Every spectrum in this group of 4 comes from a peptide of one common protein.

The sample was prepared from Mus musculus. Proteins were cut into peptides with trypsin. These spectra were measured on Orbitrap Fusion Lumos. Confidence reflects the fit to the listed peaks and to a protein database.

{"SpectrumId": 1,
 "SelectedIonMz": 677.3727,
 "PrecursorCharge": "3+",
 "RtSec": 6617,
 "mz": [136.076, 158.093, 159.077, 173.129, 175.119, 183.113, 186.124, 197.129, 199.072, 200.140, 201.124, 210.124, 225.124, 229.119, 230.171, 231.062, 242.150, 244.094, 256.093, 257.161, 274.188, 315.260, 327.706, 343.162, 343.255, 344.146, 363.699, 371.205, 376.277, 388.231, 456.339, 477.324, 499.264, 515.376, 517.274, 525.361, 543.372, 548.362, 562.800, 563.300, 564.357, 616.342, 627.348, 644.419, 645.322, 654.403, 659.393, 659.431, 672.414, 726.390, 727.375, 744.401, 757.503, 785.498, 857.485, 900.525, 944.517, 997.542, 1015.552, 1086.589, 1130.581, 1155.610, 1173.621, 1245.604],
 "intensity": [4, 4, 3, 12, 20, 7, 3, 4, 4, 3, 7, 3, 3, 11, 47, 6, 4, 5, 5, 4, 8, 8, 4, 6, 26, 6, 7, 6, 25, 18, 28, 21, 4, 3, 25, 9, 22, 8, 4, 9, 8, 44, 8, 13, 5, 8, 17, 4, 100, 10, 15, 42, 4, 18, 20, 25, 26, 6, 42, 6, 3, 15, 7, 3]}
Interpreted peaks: y1-NH3 at 158.093, internal-AS at 159.077, internal-LS-CO at 173.129, y1 at 175.119, internal-LS-H2O at 183.113, internal-LS at 201.124, internal-LD at 229.119, cleaved tag at 230.171, internal-DD at 231.062, internal-LQ at 242.150, internal-EN at 244.094, y2-NH3 at 257.161, y2 at 274.188, a1 at 315.260, internal-VEN at 343.162, b1 at 343.255, internal-LDD at 344.146, y6-H2O++ at 363.699, y3-NH3 at 371.205, y3 at 388.231, b2 at 456.339, y4-H2O at 499.264, a3 at 515.376, y4 at 517.274, b3-H2O at 525.361, b3 at 543.372, y5 at 616.342, a4 at 644.419, b4-H2O at 654.403, b4 at 672.414, y6-H2O at 726.390, y6-NH3 at 727.375, y6 at 744.401, a5 at 757.503, b5 at 785.498, y7 at 857.485, b6 at 900.525, y8 at 944.517, b7-H2O at 997.542, b7 at 1015.552, b8 at 1086.589, y10 at 1130.581, b9-H2O at 1155.610, b9 at 1173.621, y11 at 1245.604
Top hit: [+229.1629]-LLSELDDASLQVENVR, 99%

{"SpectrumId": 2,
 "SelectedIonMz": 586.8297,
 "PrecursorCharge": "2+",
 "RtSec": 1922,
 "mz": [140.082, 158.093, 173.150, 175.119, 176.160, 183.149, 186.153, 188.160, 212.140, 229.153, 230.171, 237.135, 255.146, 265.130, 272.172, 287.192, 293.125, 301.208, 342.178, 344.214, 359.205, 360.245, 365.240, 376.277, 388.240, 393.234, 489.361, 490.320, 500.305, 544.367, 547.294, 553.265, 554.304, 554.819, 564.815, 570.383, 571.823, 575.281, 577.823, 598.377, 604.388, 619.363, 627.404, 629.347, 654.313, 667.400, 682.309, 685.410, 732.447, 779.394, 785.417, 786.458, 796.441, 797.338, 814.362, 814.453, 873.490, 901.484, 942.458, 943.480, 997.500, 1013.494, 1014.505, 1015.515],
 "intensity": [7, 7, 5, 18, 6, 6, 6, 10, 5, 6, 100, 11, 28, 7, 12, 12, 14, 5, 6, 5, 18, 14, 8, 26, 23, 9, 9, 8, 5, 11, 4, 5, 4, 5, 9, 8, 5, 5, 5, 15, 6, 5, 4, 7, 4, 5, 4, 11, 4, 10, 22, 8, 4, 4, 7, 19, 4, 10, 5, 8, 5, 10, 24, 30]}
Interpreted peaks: y1-NH3 at 158.093, y1 at 175.119, cleaved tag at 230.171, y2-NH3 at 255.146, y2 at 272.172, b1 at 287.192, y3-NH3 at 342.178, y3 at 359.205, a2 at 360.245, b2 at 388.240, a4 at 570.383, y5 at 575.281, prec-H2O++ at 577.823, b4 at 598.377, b5-H2O at 667.400, b5 at 685.410, y7 at 785.417, a6 at 786.458, b6-H2O at 796.441, b6 at 814.453, a7 at 873.490, b7 at 901.484
Top hit: [+229.1629]-GTPISESPR, 99%

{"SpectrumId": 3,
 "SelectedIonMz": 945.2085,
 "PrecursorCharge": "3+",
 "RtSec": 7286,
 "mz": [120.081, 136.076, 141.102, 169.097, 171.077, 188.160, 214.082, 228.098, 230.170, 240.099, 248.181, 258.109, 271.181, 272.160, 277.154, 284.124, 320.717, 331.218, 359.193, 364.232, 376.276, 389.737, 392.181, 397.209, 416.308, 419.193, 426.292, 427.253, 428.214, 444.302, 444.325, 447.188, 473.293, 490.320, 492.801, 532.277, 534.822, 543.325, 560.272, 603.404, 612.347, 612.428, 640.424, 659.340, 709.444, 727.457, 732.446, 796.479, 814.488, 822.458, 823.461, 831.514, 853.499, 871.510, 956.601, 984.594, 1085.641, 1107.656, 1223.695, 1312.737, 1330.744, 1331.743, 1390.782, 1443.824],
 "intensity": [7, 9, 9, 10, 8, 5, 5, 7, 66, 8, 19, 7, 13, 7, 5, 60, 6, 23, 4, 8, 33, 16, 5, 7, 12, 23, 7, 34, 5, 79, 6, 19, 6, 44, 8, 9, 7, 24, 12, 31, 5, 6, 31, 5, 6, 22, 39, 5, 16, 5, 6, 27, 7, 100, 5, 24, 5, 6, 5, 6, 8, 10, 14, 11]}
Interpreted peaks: Imm-Y at 136.076, internal-PA-CO at 141.102, internal-PA at 169.097, cleaved tag at 230.170, internal-GIT at 272.160, internal-YL at 277.154, internal-PAD at 284.124, b1 at 331.218, internal-SGIT at 359.193, y1 at 376.276, internal-DYL at 392.181, internal-LPAD at 397.209, a2 at 416.308, b2-H2O at 426.292, internal-PVSSG at 428.214, b2 at 444.302, internal-PADY at 447.188, y2-NH3 at 473.293, y2 at 490.320, internal-PADYL at 560.272, y3 at 603.404, a4 at 612.428, b4 at 640.424, internal-PADYLV at 659.340, b5-H2O at 709.444, b5 at 727.457, y4 at 732.446, b6-H2O at 796.479, b6 at 814.488, y13-H2O++ at 822.458, y5 at 831.514, b7-H2O at 853.499, b7 at 871.510, a8 at 956.601, b8 at 984.594, b9 at 1085.641, y7 at 1107.656, b12-H2O at 1312.737, b12 at 1330.744, b12 isotope at 1331.743, y10 at 1390.782, b13 at 1443.824
Top hit: [+229.1629]-TIPVSSGITSSALPADYLVEINK[+229.1629], 99%

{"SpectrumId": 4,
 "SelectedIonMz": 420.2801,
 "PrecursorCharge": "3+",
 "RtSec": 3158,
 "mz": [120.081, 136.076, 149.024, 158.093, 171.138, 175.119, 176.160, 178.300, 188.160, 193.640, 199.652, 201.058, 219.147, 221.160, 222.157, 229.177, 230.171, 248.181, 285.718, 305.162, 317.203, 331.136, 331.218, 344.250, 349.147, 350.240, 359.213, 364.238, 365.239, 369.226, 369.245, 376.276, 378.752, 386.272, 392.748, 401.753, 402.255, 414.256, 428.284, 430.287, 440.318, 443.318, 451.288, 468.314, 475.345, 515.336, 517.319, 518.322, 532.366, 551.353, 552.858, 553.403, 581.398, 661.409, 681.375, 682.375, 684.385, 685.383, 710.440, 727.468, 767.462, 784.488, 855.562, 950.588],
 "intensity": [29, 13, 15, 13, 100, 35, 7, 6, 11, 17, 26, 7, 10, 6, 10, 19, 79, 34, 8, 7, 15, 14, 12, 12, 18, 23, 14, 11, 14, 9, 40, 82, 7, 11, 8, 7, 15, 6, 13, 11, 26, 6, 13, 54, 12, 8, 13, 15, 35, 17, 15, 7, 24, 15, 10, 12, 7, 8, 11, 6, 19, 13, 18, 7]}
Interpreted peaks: b1++ at 193.640, cleaved tag at 230.171, b4++ at 364.238, y1 at 376.276, b1 at 386.272, b5++ at 392.748, b2-NH3 at 468.314, y2 at 475.345, y3-NH3 at 515.336, y3 at 532.366, b3-NH3 at 581.398, y4 at 661.409, b4-NH3 at 710.440, b4 at 727.468, b5-NH3 at 767.462, b5 at 784.488
Top hit: [+229.1629]-RVLEGVK[+229.1629], 99%

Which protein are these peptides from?
Utrophin (Utrn, E9Q6R7).